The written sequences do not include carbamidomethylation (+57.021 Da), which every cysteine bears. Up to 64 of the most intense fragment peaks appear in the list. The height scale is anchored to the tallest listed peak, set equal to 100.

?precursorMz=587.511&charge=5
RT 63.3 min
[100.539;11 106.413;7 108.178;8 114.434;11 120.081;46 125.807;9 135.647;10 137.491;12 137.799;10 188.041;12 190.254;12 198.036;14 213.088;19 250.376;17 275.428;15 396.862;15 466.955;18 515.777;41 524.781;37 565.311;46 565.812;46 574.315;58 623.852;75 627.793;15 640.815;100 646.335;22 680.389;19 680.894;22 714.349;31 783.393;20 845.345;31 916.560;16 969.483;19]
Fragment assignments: y10^2 (640.815), b12^2 (623.852), b11^2 (574.315), imm. F (120.081), b6-NH3 (565.311), b10-H2O^2 (515.777), b10^2 (524.781), y11^2 (714.349), b13^2 M+1 (680.894), y5 (646.335), y6 (783.393), y7 (969.483), b13^2 (680.389), int(PD) (213.088)
Assignment: GRTVPAHVETVVLFFPDVWHCLPTR
Confidence: strong
Elemental formula: C136H205N37O34S
Monoisotopic mass: 2932.5170 Da
Bonds covered: 9 of 24
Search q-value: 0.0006
Protein match: Cell division cycle and apoptosis regulator protein 1 (CCAR1, Q8IX12)
Measured neutral mass: 2932.519 Da
Order taken from the database: G1-T10, P16-V18, C21-R25

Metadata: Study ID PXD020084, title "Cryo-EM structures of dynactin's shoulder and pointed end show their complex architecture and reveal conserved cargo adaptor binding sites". Taxonomy: Homo sapiens. Digestion enzyme: trypsin. The peptides were measured on Orbitrap Fusion Lumos.